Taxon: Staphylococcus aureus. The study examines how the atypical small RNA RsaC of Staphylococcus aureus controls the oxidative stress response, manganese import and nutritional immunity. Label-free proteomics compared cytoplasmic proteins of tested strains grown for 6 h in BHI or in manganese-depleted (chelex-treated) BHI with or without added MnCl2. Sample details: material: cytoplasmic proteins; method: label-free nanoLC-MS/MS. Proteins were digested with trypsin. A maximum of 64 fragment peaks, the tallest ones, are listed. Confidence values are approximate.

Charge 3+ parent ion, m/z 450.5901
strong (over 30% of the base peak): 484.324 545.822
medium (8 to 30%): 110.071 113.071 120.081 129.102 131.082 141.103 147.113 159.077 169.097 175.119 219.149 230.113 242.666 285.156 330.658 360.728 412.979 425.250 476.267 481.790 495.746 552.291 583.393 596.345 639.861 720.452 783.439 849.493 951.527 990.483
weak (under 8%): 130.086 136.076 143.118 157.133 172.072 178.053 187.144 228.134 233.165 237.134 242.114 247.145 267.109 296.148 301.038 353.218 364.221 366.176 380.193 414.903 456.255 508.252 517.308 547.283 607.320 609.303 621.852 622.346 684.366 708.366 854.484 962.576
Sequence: ASTGAIEHVPVIR
Match probability: 0.99
Close rivals: none
Modifications: none | Elemental formula: C59H100N18O18 | Monoisotopic mass: 1348.7463 Da | Precursor error: +1.6 ppm | Share of listed intensity explained: 55% | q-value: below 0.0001 | Residues the ladder does not order: P10-I12
What each peak is:
* 175.119 = y1
* 484.324 = y4
* 242.666 = y4^2+
* 583.393 = y5
* 720.452 = y6
* 360.728 = y6^2+
* 849.493 = y7
* 425.250 = y7^2+
* 962.576 = y8
* 481.790 = y8^2+
* 517.308 = y9^2+
* 545.822 = y10^2+
* 596.345 = y11^2+
* 639.861 = y12^2+
* 159.077 = b2
* 242.114 = b3-H2O
* 131.082 = a2
* 230.113 = int TGA
* 237.134 = int HV
* 267.109 = int EH
* 366.176 = int EHV
* 380.193 = int IEH
* 110.071 = imm H